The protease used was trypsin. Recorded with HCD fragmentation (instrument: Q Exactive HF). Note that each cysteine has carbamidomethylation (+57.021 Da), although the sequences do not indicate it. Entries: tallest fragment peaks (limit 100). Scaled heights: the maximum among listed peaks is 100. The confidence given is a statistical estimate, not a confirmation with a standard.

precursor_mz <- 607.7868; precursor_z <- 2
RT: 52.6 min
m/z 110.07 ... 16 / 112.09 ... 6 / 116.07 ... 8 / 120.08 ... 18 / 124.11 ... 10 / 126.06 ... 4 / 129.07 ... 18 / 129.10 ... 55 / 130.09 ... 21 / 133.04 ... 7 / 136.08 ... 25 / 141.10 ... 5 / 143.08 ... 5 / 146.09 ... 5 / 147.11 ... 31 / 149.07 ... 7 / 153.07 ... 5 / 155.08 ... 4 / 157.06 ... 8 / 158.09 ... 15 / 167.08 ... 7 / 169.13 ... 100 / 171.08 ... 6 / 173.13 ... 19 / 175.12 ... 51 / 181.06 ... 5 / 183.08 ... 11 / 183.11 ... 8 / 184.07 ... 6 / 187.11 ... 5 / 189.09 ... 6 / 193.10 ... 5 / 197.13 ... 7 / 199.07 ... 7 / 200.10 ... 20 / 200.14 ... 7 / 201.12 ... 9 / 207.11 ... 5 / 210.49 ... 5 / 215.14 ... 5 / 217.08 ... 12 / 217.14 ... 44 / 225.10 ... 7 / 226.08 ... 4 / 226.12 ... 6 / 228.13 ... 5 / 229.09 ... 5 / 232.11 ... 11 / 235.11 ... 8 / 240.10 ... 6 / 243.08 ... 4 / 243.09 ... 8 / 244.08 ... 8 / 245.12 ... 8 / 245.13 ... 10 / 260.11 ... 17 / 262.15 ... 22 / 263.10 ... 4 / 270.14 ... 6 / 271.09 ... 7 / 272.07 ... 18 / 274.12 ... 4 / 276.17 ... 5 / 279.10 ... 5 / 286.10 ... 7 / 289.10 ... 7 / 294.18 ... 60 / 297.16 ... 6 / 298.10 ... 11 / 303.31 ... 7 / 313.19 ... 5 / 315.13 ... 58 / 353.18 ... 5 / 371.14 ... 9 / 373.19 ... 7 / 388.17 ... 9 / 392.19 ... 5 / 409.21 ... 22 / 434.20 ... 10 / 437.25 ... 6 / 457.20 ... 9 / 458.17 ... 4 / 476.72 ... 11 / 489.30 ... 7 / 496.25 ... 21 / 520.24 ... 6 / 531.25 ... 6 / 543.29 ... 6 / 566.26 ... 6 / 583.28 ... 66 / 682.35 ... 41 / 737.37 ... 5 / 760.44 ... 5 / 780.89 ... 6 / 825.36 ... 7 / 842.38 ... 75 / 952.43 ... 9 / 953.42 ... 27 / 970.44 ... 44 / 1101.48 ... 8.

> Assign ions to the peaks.
175.12 y1
262.15 y2
496.25 y4
583.28 y5
682.35 y6
842.38 y7
970.44 y8
1101.48 y9
245.13 b2
373.19 b3
953.42 b8
158.09 y1-NH3
245.12 y2-NH3
392.19 y3-NH3
566.26 y5-NH3
825.36 y7-NH3
952.43 y8-H2O
476.72 y8-H2O++
217.14 a2
388.17 internal QCV
112.09 imm(R-NH3)
120.08 imm(F)
133.04 imm(C(cam))

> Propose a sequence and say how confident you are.
LMQCVSSFSR
Match confidence: very strong